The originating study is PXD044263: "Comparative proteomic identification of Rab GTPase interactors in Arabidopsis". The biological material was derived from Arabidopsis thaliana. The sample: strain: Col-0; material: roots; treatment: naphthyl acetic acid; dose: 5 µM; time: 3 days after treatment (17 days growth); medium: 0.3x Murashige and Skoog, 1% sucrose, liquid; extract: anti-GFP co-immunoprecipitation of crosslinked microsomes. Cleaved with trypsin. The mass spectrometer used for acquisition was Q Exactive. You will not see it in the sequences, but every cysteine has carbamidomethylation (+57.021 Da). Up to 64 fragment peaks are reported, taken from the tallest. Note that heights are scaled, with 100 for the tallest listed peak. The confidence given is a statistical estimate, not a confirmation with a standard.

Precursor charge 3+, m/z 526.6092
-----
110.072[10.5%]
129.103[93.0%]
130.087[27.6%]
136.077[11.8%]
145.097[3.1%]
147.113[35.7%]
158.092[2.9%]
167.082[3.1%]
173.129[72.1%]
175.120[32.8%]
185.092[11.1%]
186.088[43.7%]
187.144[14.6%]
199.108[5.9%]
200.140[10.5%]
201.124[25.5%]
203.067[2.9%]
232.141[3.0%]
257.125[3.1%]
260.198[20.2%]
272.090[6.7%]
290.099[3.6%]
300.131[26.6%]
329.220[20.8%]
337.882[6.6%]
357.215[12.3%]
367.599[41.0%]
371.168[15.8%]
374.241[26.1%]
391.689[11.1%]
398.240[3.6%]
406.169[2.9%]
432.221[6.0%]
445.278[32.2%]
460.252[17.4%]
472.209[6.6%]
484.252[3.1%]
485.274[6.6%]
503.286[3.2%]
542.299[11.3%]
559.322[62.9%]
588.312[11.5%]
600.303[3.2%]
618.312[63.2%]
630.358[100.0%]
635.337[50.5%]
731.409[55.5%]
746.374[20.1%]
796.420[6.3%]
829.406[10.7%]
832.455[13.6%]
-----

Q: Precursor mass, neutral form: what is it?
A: With 1.00728 as the proton mass, (m/z − 1.00728) × 3 = 1576.806 Da.

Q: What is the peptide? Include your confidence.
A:
#1 KSISSDQTTANANIK: 99%

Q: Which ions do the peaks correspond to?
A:
129.10  y1-H2O
130.09  y1-NH3
147.11  y1
158.09  int AN-CO
173.13  int SI-CO
186.09  int AN
199.11  b2-NH3
201.12  int SI
203.07  int SD
257.13  int ANA
260.20  y2
272.09  int SSD-H2O
290.10  int SSD
300.13  int NAN
329.22  b3
357.22  y3-NH3
371.17  int ANAN
374.24  y3
398.24  b4-H2O
445.28  y4
485.27  b5-H2O
503.29  b5
542.30  y5-NH3
559.32  y5
600.30  b6-H2O
618.31  b6
630.36  y6
731.41  y7
746.37  b7
829.41  b8-H2O
832.46  y8

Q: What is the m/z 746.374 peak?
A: The signal at m/z 746.374 corresponds to b7, namely the first 7 residues (KSISSDQ), charge 1+.

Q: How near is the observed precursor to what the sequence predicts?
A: By calculation the m/z is 526.6092, which means an error of +0.1 ppm.

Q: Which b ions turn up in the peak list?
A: b3, b5, b6 and b7.

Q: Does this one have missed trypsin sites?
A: 1, after K1.